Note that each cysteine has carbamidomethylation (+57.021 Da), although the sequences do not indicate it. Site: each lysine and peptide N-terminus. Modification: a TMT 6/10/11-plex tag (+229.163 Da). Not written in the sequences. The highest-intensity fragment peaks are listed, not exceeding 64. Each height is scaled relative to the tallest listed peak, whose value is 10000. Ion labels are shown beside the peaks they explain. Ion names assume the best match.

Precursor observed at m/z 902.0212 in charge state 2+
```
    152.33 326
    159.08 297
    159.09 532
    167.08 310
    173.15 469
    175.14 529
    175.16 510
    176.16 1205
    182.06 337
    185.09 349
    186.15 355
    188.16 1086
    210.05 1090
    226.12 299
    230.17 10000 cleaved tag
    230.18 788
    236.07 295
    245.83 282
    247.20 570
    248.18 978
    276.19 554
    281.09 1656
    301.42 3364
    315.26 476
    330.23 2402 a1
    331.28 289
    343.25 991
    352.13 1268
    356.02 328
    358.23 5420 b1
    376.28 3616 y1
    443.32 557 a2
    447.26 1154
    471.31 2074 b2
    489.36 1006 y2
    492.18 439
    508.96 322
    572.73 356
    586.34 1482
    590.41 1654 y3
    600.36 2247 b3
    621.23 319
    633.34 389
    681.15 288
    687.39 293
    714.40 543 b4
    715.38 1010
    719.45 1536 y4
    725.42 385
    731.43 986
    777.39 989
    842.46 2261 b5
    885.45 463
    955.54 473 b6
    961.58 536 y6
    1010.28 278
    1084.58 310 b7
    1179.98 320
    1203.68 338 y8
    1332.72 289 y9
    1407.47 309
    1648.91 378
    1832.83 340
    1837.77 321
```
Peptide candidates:
1. QIQ(deam)NQLEETLK (very high, 99%)
Modified residues: deamidation on Q3
Chemical formula: C73[13C]8H137N17[15N]2O26
Monoisotopic mass: 1802.0191 Da
Precursor error: +4.8 ppm
Backbone bonds with an ion: 10 of 10
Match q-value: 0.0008
Protein: BAR/IMD domain-containing adapter protein 2 (Baiap2, Q8BKX1)
Position in protein: 85-95
Organism: Mus musculus
Measured neutral mass: 1802.028 Da

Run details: The biological source of the sample is Mus musculus. Conditions of this sample: run type: fraction series; material: hippocampus; time: 12 months of age; extract: RIPA-insoluble fraction (8 M urea, 2% SDS); tmt mix: wild type and N40K transgenic; fraction: 33. Proteins were subjected to digestion with trypsin. Instrument: Q Exactive HF, HCD.